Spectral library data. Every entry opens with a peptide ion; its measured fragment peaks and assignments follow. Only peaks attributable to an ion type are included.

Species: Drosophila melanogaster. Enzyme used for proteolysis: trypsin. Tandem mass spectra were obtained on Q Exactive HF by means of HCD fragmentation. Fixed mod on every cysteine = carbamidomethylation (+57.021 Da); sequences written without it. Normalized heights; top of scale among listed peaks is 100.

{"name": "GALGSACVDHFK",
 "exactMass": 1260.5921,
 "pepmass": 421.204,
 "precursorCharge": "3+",
 "x": [101.072, 110.071, 117.066, 120.081, 129.066, 129.102, 130.087, 131.082, 133.043, 143.118, 145.061, 147.113, 157.134, 159.077, 171.113, 185.129, 232.075, 258.146, 294.182, 403.188, 431.241, 438.705, 482.218, 501.731, 502.223, 510.736, 511.237, 546.268, 645.335, 805.367, 876.401, 1020.462],
 "ab": [100, 44, 11, 67, 36, 30, 42, 13, 26, 8, 9, 50, 33, 8, 29, 11, 9, 9, 30, 40, 32, 28, 10, 10, 8, 22, 25, 37, 58, 72, 34, 15],
 "ion": ["a2+", "imm H", "int. GS-CO", "imm F", "b2+", "y1-H2O+", "y1-NH3+", "int. SA-CO", "imm C(cam)", "int. LG-CO", "int. GS", "y1+", "int. AL-CO", "int. SA", "int. LG", "int. AL", "int. AC", "int. LGS", "y2+", "y6++", "y3+", "y7++", "y8++", "y9-H2O++", "y9-NH3++", "y9++", "y9++ isotope", "y4+", "y5+", "y6+", "y7+", "y9+"]}
Estimated confidence: 99%

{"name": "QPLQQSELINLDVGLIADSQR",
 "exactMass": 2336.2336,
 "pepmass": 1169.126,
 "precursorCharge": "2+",
 "x": [175.119, 208.108, 242.150, 257.124, 321.192, 322.176, 339.203, 370.209, 390.209, 449.248, 450.235, 458.225, 467.263, 505.234, 576.273, 578.294, 665.326, 689.358, 793.381, 794.367, 802.440, 859.464, 907.455, 924.478, 958.532, 1019.541, 1020.540, 1073.559, 1151.607, 1160.127, 1186.651, 1247.667, 1283.660, 1300.688, 1361.705, 1413.774, 1526.858, 1655.901, 1725.906, 1742.939, 1853.959, 1870.975, 1931.016, 2112.107],
 "ab": [8, 11, 22, 7, 5, 9, 21, 8, 44, 5, 27, 4, 13, 10, 29, 47, 12, 16, 6, 12, 6, 35, 12, 5, 44, 3, 6, 33, 11, 100, 20, 7, 6, 62, 10, 34, 27, 12, 3, 26, 10, 10, 6, 8],
 "ion": ["y1+", "b2-H2O+", "int. LQ", "int. QQ", "b3-H2O+", "b3-NH3+", "b3+", "int. LQQ", "y3+", "b4-H2O+", "b4-NH3+", "int. QSEL", "b4+", "y4+", "y5+", "b5-NH3+", "b6-NH3+", "y6+", "b7-H2O+", "b7-NH3+", "y7+", "y8+", "b8-NH3+", "b8+", "y9+", "b9-H2O+", "b9-NH3+", "y10+", "b10+", "parent-H2O++", "y11+", "b11-NH3+", "y12-NH3+", "y12+", "b12-H2O+", "y13+", "y14+", "y15+", "y16-NH3+", "y16+", "y17-NH3+", "y17+", "b18-NH3+", "y19+"]}
Estimated confidence: 99%

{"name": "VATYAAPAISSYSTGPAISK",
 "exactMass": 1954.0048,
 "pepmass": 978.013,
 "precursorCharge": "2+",
 "x": [136.076, 147.112, 169.098, 171.113, 234.145, 235.108, 237.124, 254.150, 265.118, 272.160, 282.181, 306.145, 318.144, 336.155, 407.191, 488.253, 506.260, 515.320, 559.290, 572.341, 577.295, 673.384, 760.420, 923.479, 1010.520, 1097.548, 1210.637, 1281.670, 1360.699, 1378.724, 1449.758, 1520.807],
 "ab": [6, 3, 6, 6, 6, 6, 5, 13, 6, 9, 6, 7, 12, 15, 20, 11, 7, 8, 16, 17, 7, 8, 13, 6, 9, 28, 9, 8, 5, 100, 17, 10],
 "ion": ["imm Y", "y1+", "int. AP", "b2+", "y2+", "int. YA", "int. TY-CO", "b3-H2O+", "int. TY", "b3+", "int. PAI", "int. YAA", "int. ATY-H2O", "int. ATY", "int. ATYA", "b5-H2O+", "b5+", "y5+", "b6-H2O+", "y6+", "b6+", "y7+", "y8+", "y9+", "y10+", "y11+", "y12+", "y13+", "y14-H2O+", "y14+", "y15+", "y16+"]}
Estimated confidence: 99%

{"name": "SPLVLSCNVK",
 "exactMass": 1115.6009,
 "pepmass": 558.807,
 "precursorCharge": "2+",
 "x": [84.081, 86.097, 129.103, 130.087, 147.113, 157.097, 185.092, 298.176, 607.283, 720.370, 819.444, 932.518],
 "ab": [46, 100, 59, 45, 72, 34, 30, 36, 26, 45, 31, 16],
 "ion": ["imm K-NH3", "imm L/I", "y1-H2O+", "y1-NH3+", "y1+", "a2+", "b2+", "b3+", "y5+", "y6+", "y7+", "y8+"]}
Estimated confidence: 99%

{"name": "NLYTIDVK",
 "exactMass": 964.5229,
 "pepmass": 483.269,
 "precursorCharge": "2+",
 "x": [72.081, 74.061, 84.082, 86.097, 87.056, 88.040, 129.103, 130.086, 136.076, 147.113, 200.140, 211.108, 228.135, 228.171, 237.123, 246.181, 247.108, 265.119, 330.165, 361.206, 374.172, 474.284, 493.230, 575.342, 738.402],
 "ab": [17, 3, 17, 75, 4, 24, 23, 24, 31, 30, 100, 6, 14, 3, 3, 38, 10, 11, 10, 13, 9, 7, 15, 21, 27],
 "ion": ["imm V", "imm T", "imm K-NH3", "imm L/I", "a1+", "imm D", "y1-H2O+", "y1-NH3+", "imm Y", "y1+", "a2+", "b2-NH3+", "b2+", "y2-H2O+", "int. YT-CO", "y2+", "int. YT-H2O", "int. YT", "int. TID", "y3+", "b3-NH3+", "y4+", "int. YTID", "y5+", "y6+"]}
Estimated confidence: 99%